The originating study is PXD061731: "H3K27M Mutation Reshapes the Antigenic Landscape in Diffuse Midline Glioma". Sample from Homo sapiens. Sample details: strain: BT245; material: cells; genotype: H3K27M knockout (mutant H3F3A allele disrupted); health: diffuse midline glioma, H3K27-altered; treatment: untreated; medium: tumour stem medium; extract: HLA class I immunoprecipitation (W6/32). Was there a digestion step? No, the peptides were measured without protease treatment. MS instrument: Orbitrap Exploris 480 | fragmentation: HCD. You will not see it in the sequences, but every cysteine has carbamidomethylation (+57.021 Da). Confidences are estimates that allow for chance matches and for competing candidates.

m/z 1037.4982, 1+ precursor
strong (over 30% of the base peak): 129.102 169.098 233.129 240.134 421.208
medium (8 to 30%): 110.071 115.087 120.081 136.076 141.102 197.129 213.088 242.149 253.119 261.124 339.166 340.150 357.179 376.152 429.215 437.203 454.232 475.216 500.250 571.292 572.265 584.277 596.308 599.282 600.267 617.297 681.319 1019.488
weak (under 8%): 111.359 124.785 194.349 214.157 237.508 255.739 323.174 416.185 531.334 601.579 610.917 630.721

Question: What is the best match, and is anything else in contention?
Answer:
  QLDPYPAAY (confidence 99%)

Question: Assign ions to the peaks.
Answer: 253.119 y2+, 421.208 y4+, 584.277 y5+, 681.319 y6+, 242.149 b2+, 357.179 b3+, 454.232 b4+, 617.297 b5+, 437.203 b4-NH3+, 599.282 b5-H2O+, 600.267 b5-NH3+, 214.157 a2+, 1019.488 parent-H2O+, 141.102 int. PA-CO, 169.098 int. PA, 213.088 int. DP, 233.129 int. PY-CO, 240.134 int. PAA, 261.124 int. PY, 376.152 int. DPY, 429.215 int. PYPA, 500.250 int. PYPAA, 136.076 Imm-Y

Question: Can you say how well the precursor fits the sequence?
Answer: Expected m/z 1037.4938; deviation +4.2 ppm.

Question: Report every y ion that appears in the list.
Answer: y2, y4, y5 and y6.

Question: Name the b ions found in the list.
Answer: b2, b3, b4 and b5.

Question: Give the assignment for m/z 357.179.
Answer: Peak m/z 357.179 -> b3+: the first 3 residues (QLD), charge 1+.